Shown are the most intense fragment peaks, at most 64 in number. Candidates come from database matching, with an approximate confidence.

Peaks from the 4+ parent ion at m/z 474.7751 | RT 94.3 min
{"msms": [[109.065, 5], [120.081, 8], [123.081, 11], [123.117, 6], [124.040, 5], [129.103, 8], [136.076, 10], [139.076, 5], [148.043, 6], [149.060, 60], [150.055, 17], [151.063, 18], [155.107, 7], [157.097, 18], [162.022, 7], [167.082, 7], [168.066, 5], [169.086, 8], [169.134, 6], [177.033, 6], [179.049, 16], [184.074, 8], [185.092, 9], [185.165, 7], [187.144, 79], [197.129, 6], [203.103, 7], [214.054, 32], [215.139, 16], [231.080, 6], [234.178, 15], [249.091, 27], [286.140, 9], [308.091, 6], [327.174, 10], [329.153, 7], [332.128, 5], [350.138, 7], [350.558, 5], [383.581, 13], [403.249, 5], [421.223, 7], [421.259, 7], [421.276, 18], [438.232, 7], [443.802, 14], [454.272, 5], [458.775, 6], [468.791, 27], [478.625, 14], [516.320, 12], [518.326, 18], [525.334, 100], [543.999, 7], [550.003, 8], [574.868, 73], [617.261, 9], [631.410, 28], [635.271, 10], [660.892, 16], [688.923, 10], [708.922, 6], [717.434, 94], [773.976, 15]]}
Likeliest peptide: TM[Oxidation]TLGDIVYKRVSKRI [firm, 99%]
Theoretical neutral mass: 1895.0663 Da; Backbone bonds with an ion: 8 of 15; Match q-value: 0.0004; Protein: Fatty acid-binding protein, liver (Fabp1, P12710); Taxon: Mus musculus; Order not shown by the fragments: T1-M2, K10-I16
Annotated peaks:
m/z 525.334: y8++
m/z 717.434: y12++
m/z 187.144: internal TL-CO
m/z 574.868: y9++
m/z 631.410: y10++
m/z 249.091: b2
m/z 421.276: y10+++
m/z 215.139: internal TL
m/z 773.976: y13++
m/z 478.625: y12+++
m/z 443.802: y7++
m/z 383.581: y9+++
m/z 516.320: y13+++
m/z 688.923: y11++
m/z 136.076: imm Y
m/z 635.271: b6
m/z 617.261: b6-H2O
m/z 286.140: b3-CH4SO
m/z 185.092: b2-CH4SO
m/z 550.003: y14+++
m/z 350.138: b3
m/z 708.922: y12-NH3++
m/z 197.129: internal TL-H2O
m/z 231.080: b2-H2O
m/z 458.775: p-CH4SO++++
m/z 350.558: y8+++
m/z 332.128: b3-H2O

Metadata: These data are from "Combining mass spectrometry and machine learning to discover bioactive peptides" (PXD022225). Origin (species): Mus musculus. Note that the peptides were measured with no protease digestion. Method used for fragmentation: HCD.